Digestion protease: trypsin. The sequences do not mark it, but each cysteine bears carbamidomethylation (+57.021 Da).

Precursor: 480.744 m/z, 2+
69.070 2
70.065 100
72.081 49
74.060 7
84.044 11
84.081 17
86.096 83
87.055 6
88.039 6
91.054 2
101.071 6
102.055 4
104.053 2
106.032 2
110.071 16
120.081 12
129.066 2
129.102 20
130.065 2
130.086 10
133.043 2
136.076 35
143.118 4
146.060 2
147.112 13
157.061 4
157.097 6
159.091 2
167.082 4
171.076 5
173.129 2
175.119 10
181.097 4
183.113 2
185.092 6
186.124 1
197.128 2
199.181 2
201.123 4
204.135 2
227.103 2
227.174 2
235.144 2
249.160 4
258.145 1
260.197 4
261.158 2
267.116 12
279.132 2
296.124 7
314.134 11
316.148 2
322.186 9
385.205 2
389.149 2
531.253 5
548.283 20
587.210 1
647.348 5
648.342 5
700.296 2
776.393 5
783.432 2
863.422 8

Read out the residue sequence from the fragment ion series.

Precursor record: m/z 480.744 | charge 2+ | neutral mass 959.473 Da.

Here is the y series, read from the C-terminus and starting from water plus a proton (19.018):
y1 175.119: +156.101 = R
y2 322.186: +147.067 = F
y4 548.283: +226.097 = a gap, perhaps E + P
y5 647.348: +99.065 = V
y6 776.393: +129.045 = E
y7 863.422: +87.029 = S
Gap between the last y ion and the whole peptide (MH+): 97.06 = P

b series, N-terminal residue first, counted from a proton (1.007):
b2 185.092: +184.085 = a gap, perhaps P + S
b3 314.134: +129.042 = E

That gives PSEV[gap 226.097]FR; these steps do not settle the rest.

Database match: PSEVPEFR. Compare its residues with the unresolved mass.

PE accounts for the 226.097 gap (calc. 226.095).
Total: 959.471 Da calculated, 959.473 Da from the precursor.

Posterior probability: 0.99
What each peak is:
- 70.065: P immonium
- 72.081: V immonium
- 548.283: y4
- 120.081: F immonium
- 314.134: b3
- 84.044: E-H2O immonium
- 175.119: y1
- 322.186: y2
- 863.422: y7
- 296.124: b3-H2O
- 157.097: a2
- 185.092: b2
- 531.253: y4-NH3
- 776.393: y6
- 647.348: y5
- 167.082: b2-H2O
- 102.055: E immonium
- 227.103: PE internal
- 316.148: SEV internal
- 197.128: VP internal